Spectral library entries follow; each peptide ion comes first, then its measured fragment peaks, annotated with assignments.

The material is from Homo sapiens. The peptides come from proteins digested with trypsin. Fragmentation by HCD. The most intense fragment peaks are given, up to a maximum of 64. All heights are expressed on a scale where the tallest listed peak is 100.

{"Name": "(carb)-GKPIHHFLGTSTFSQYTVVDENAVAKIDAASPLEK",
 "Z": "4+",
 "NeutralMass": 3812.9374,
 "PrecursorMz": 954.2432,
 "peaks": {"110.072": [24.7, "immonium H"],"120.081": [31.4, "immonium F"],"129.102": [100.0, "y1-H2O"],"136.076": [20.6, "immonium Y"],"143.118": 78.2,"147.113": [19.3, "y1"],"175.120": 17.3,"186.124": 53.2,"199.144": 24.5,"216.098": 19.8,"227.138": 24.7,"232.074": 24.7,"244.166": 50.0,"272.160": [48.6, "int(LGT)"],"276.157": [16.9, "y2"],"283.176": 72.0,"374.209": 15.8,"486.293": [45.8, "y4"],"570.327": 16.0,"573.329": [20.7, "y5"],"642.342": 18.5,"651.342": [22.7, "b12-H2O++"],"669.401": 15.9,"715.398": [26.4, "y7"],"725.378": 16.9,"734.864": 14.0,"768.388": [15.1, "b14-H2O++"],"777.398": [16.6, "b14++"],"778.415": [18.4, "y15++"],"811.901": 77.0,"830.430": [28.6, "y8"],"832.428": [15.9, "y23+++"],"835.931": [19.9, "y16++"],"841.428": [21.2, "b15++"],"841.925": [24.2, "b15++ M+1"],"843.449": 14.0,"864.467": 39.1,"885.467": [38.8, "y17++"],"933.972": 14.2,"935.004": [27.2, "y18++"],"943.521": [33.7, "y9"],"946.966": 39.7,"951.578": 15.1,"964.478": [13.7, "b17-H2O++"],"969.578": 32.7,"973.530": [14.1, "b8"],"974.519": 21.6,"985.528": [53.9, "y19++"],"1067.058": [38.5, "y20++"],"1071.603": [20.9, "y10"],"1103.547": 16.0,"1131.590": 15.3,"1142.645": [42.0, "y11"],"1155.107": 41.8,"1174.628": 15.7,"1175.102": 23.6,"1198.693": 21.0,"1218.586": 32.2,"1241.719": [22.7, "y12"],"1242.700": 13.6,"1296.189": 76.4,"1331.645": 21.4,"1622.799": 78.6,"1670.860": [15.0, "y16"]}}
Posterior probability: 0.98